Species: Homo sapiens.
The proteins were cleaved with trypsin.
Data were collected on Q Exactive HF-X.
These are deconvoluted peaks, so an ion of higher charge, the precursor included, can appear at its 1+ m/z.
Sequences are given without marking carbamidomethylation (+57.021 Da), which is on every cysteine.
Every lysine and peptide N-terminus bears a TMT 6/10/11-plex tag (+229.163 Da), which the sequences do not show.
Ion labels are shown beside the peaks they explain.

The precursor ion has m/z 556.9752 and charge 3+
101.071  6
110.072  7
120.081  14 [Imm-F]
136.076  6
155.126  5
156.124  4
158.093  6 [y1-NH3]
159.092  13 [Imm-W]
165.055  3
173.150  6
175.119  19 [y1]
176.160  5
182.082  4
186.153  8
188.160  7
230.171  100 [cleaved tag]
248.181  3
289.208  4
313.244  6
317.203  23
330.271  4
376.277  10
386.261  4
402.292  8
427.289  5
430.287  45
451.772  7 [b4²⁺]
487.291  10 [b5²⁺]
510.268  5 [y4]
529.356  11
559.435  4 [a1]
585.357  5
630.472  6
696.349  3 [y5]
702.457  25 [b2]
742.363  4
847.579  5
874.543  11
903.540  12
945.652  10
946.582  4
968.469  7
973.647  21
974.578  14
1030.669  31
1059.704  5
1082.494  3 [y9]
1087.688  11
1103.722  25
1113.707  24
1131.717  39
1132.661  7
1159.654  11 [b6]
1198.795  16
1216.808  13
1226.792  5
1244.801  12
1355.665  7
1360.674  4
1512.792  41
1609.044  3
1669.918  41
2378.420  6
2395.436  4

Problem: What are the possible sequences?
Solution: KDAEAWFTSR
Match confidence: very high

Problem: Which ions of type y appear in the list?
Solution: y1, y4, y5 and y9.

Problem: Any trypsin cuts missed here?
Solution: 1 (after K1).

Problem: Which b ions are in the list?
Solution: b2, b4, b5 and b6.

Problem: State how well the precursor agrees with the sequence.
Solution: Calculation gives m/z 556.9752, hence an error of 0.0 ppm.